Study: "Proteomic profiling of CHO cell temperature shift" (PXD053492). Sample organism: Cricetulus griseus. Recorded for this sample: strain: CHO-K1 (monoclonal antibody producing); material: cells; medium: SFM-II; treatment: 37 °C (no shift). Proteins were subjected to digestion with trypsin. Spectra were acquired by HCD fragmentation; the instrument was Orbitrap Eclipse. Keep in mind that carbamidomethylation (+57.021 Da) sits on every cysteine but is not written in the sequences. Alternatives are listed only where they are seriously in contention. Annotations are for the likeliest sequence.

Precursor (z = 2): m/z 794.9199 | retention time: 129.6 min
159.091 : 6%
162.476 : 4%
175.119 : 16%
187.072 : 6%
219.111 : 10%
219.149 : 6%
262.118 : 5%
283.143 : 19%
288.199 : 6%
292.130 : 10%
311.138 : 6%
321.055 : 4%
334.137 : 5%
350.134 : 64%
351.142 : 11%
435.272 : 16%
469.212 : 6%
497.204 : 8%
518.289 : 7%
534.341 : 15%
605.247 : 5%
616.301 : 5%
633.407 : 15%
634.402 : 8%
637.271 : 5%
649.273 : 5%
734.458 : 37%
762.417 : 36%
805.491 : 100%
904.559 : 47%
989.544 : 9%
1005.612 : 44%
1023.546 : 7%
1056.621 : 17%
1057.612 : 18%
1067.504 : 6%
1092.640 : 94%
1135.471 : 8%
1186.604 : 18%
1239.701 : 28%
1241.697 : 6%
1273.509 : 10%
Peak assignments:
175.119: y(1)
288.199: y(2)
435.272: y(3)
534.341: y(4)
633.407: y(5)
734.458: y(6)
805.491: y(7)
904.559: y(8)
1005.612: y(9)
1092.640: y(10)
1239.701: y(11)
187.072: b(2)
350.134: b(3)
497.204: b(4)
283.143: int YF-CO
311.138: int YF
Top candidate: ADYFSTVATVVFLR [99%]
Elemental formula: C75H113N17O21 | Intensity explained: 69% | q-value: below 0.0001 | Protein match: Replication protein A subunit (Rpa1, A0A8C2LNG9) | Residues: 464-477 | Precursor neutral mass: 1587.825 Da